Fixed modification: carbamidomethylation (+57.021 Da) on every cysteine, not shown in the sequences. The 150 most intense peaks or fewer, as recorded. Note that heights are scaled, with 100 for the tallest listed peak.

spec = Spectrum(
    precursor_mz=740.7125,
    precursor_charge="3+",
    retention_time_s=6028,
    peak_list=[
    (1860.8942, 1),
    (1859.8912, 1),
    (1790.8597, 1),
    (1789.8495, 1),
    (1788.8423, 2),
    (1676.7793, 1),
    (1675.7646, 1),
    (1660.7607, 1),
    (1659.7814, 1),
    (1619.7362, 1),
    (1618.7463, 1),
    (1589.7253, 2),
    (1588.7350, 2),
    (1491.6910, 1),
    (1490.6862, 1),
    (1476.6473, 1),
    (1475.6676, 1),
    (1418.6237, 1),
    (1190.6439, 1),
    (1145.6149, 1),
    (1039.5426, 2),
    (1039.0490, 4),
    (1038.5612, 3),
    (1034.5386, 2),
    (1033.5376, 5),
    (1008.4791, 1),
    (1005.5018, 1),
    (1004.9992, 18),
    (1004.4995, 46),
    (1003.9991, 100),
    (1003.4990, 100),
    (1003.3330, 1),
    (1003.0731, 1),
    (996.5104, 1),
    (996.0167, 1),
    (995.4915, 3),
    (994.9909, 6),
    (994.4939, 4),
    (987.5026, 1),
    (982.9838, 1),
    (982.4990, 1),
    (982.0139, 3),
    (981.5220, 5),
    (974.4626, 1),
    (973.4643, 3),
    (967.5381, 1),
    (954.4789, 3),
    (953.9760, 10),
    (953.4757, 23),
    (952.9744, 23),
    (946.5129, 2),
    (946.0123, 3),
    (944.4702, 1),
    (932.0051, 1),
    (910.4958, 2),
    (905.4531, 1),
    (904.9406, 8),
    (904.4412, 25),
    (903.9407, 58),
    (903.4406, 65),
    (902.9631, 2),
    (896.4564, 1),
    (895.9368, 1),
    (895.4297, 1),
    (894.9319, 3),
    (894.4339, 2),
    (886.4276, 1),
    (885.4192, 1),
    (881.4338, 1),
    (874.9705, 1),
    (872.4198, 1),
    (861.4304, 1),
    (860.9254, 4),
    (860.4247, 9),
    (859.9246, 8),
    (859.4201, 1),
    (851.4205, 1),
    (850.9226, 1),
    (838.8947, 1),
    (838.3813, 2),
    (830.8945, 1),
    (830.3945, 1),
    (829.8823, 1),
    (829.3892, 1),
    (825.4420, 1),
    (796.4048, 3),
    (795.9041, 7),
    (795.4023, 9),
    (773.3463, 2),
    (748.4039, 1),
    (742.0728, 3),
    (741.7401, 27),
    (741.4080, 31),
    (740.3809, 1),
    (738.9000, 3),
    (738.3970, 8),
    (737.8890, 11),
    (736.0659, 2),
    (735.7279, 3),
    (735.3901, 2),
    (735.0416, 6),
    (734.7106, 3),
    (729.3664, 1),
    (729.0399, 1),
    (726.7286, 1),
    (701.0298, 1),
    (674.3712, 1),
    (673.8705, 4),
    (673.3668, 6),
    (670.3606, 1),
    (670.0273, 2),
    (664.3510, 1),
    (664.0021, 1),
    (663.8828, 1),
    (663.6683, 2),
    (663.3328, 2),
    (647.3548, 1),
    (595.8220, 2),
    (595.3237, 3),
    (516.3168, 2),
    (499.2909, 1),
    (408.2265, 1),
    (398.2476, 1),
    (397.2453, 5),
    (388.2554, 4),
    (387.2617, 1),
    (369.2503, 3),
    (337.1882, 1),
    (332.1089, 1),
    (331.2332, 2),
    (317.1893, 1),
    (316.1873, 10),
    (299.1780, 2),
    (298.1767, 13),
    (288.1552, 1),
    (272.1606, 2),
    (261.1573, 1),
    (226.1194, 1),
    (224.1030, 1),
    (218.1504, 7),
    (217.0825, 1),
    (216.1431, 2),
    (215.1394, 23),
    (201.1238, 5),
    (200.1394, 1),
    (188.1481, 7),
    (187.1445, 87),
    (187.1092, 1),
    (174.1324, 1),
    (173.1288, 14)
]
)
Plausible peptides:
* TITVSQ(deam)DEGVRPSTTMQGLAK (confidence 0.99)
Modifications: deamidation on Q6
Explained intensity: 81%
Backbone bonds with an ion: 15 of 20
Neutral mass: 2219.116 Da
Residues the ladder does not order: T1-I2, G9-V10, P12-T14, A20-K21
Labelled peaks: 187.1092 -> internal VS, 187.1445 -> a2, 188.1481 -> a2 M+1, 200.1394 -> y2-H2O, 201.1238 -> y2-NH3, 215.1394 -> b2, 216.1431 -> b2 M+1, 217.0825 -> internal SQ(deam), 218.1504 -> y2, 288.1552 -> internal TVS, 298.1767 -> b3-H2O, 299.1780 -> b3-H2O M+1, 316.1873 -> b3, 317.1893 -> b3 M+1, 331.2332 -> y3, 332.1089 -> internal SQ(deam)D, 388.2554 -> y4, 397.2453 -> b4-H2O, 398.2476 -> b4-H2O M+1, 499.2909 -> y5-NH3, 516.3168 -> y5, 595.3237 -> y11++, 595.8220 -> y11++ M+1, 647.3548 -> y6, 673.3668 -> y13++, 673.8705 -> y13++ M+1, 674.3712 -> y13++ M+2, 734.7106 -> p-H2O+++, 735.0416 -> p-NH3+++, 737.8890 -> y14++, 738.3970 -> y14++ M+1, 738.9000 -> y14++ M+2, 748.4039 -> y7, 795.4023 -> y15++, 795.9041 -> y15++ M+1, 796.4048 -> y15++ M+2, 850.9226 -> y16-H2O++, 851.4205 -> y16-H2O++ M+1, 859.9246 -> y16++, 860.4247 -> y16++ M+1, 860.9254 -> y16++ M+2, 861.4304 -> y16++ M+3, 894.4339 -> y17-H2O++, 894.9319 -> y17-NH3++, 895.4297 -> y17-NH3++ M+1, 895.9368 -> y17-NH3++ M+2, 903.4406 -> y17++, 903.9407 -> y17++ M+1, 904.4412 -> y17++ M+2, 904.9406 -> y17++ M+3, 944.4702 -> y18-NH3++, 952.9744 -> y18++, 953.4757 -> y18++ M+1, 953.9760 -> y18++ M+2, 954.4789 -> y18++ M+3, 994.4939 -> y19-H2O++, 994.9909 -> y19-NH3++, 995.4915 -> y19-NH3++ M+1, 1003.4990 -> y19++, 1003.9991 -> y19++ M+1, 1004.4995 -> y19++ M+2, 1004.9992 -> y19++ M+3, 1033.5376 -> y10, 1034.5386 -> y10 M+1, 1788.8423 -> y17-NH3, 1789.8495 -> y17-NH3 M+1, 1790.8597 -> y17-NH3 M+2

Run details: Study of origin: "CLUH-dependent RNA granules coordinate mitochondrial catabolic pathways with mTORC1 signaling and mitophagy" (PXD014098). Organism: Mus musculus. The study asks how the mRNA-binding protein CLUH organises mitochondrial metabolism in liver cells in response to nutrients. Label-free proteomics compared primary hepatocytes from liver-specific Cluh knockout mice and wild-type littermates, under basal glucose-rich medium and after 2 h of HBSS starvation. Experimental condition: material: primary hepatocytes; genotype: liver-specific Cluh knockout. The protease here was trypsin. The instrument was Q Exactive, and the fragmentation method was HCD.